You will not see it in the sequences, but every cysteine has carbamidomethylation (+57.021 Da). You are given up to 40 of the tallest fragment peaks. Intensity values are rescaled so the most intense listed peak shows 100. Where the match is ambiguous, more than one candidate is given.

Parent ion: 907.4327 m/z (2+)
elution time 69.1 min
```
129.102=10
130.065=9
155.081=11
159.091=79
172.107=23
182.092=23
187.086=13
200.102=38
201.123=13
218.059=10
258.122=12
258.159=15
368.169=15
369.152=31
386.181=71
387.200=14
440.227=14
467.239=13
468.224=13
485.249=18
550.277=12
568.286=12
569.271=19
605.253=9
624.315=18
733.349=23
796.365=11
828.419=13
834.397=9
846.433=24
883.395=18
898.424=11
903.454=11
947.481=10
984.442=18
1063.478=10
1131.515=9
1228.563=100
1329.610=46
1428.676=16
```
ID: QAWVTPFTSGDKIGCF (confidence 99%)
Modified residues: only the fixed ones
Error: +0.2 ppm
Share of listed intensity explained: 79%
Bond coverage: 9 of 15
From protein: Short-chain specific acyl-CoA dehydrogenase, mitochondrial (ACADS, P16219)
Protein positions: 137-152
Stretches of unproven order: Q1-A2, G10-D11, K12-F16
Explained peaks:
- 624.315: y5
- 796.365: y7 +GD
- 883.395: y8 +S
- 984.442: y9 +T
- 1131.515: y10 +F
- 1228.563: y11 +P
- 1329.610: y12 +T
- 1428.676: y13 +V
- 200.102: b2 +QA
- 386.181: b3 +W
- 485.249: b4 +V
- 834.397: y15-H2O 2+
- 182.092: b2-H2O
- 368.169: b3-H2O
- 369.152: b3-NH3
- 467.239: b4-H2O
- 468.224: b4-NH3
- 568.286: b5-H2O
- 569.271: b5-NH3
- 172.107: a2
- 898.424: precursor-H2O 2+
- 201.123: internal VT
- 218.059: internal GC
- 258.122: internal AW
- 387.200: internal WVT
- 605.253: internal PFTSGD
- 159.091: immonium W

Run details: Taxon: Homo sapiens. Recorded for this sample: material: ejaculated spermatozoa. Fragmentation technique: HCD.